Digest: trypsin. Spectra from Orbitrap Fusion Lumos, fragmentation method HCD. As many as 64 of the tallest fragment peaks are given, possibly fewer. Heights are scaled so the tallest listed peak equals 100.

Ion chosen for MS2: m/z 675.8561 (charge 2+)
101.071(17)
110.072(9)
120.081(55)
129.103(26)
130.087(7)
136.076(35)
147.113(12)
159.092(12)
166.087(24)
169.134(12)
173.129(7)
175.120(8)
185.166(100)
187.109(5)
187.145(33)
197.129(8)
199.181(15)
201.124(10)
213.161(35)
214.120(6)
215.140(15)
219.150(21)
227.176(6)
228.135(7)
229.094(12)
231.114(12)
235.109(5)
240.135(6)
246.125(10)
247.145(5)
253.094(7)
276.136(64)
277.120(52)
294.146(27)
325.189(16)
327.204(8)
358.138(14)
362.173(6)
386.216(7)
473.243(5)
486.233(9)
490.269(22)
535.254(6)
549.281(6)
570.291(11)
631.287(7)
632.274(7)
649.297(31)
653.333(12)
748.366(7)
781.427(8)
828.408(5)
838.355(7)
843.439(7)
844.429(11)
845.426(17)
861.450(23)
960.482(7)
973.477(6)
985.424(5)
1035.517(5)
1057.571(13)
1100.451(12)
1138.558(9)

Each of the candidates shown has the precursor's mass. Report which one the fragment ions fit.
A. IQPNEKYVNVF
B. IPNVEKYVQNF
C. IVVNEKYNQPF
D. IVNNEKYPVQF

D, IVNNEKYPVQF. The b and y ion matches total 1 for A, 2 for B, 3 for C and 11 for D.

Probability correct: 99%
Fragment assignments:
m/z 101.071: imm(Q)
m/z 120.081: imm(F)
m/z 136.076: imm(Y)
m/z 166.087: y1
m/z 169.134: int. PV-CO
m/z 185.166: a2
m/z 197.129: int. PV
m/z 213.161: b2
m/z 214.120: int. VN
m/z 228.135: int. VQ
m/z 229.094: int. NN
m/z 276.136: y2-H2O
m/z 277.120: y2-NH3
m/z 294.146: y2
m/z 325.189: int. PVQ
m/z 327.204: b3
m/z 358.138: int. NNE
m/z 473.243: y4-NH3
m/z 486.233: int. NNEK
m/z 490.269: y4
m/z 535.254: int. NEKY
m/z 570.291: b5
m/z 653.333: y5
m/z 781.427: y6
m/z 843.439: b7-H2O
m/z 844.429: b7-NH3
m/z 861.450: b7
m/z 1057.571: b9
m/z 1138.558: y9